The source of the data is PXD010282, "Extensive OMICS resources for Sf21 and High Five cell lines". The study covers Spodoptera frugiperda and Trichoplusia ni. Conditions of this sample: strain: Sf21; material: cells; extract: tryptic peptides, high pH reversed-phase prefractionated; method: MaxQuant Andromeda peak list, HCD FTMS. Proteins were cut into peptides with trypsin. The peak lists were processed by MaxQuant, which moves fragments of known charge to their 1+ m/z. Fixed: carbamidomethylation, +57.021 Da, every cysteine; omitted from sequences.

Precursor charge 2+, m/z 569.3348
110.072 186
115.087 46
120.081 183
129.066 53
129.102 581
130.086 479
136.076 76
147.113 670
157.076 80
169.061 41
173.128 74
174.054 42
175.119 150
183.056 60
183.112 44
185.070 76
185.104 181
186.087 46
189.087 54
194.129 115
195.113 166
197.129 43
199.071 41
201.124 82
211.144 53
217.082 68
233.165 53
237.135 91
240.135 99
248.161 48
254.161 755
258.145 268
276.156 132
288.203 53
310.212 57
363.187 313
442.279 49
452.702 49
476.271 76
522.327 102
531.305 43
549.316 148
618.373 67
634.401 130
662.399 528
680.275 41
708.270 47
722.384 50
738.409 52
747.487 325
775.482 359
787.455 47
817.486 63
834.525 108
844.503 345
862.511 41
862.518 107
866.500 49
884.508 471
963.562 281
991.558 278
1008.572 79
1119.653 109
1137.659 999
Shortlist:
- PRPPTLLSEK - 99%
Modified residues: none
Chemical formula: C51H88N14O15
Calculated mass: 1136.6554 Da
Explained intensity: 77%
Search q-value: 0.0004
Observed mass: 1136.655 Da
Residues whose order the peaks leave open: P1-R2, P4-T5
Fragment matches:
y1-H2O	129.10
y1-NH3	130.09
y1	147.11
internal LS-CO	173.13
internal LS-H2O	183.11
internal SE-CO	189.09
internal PP	195.11
internal SE-H2O	199.07
internal LS	201.12
internal SE	217.08
b2-NH3	237.14
b2	254.16
y2-H2O	258.15
y2	276.16
y3	363.19
y4	476.27
internal PPTLL	522.33
b5-H2O	531.31
b5	549.32
a6	634.40
b6	662.40
a7	747.49
b7	775.48
y7	787.46
a8	834.53
b8-H2O	844.50
b8	862.51
y8-H2O	866.50
y8	884.51
a9	963.56
b9	991.56
prec	1137.66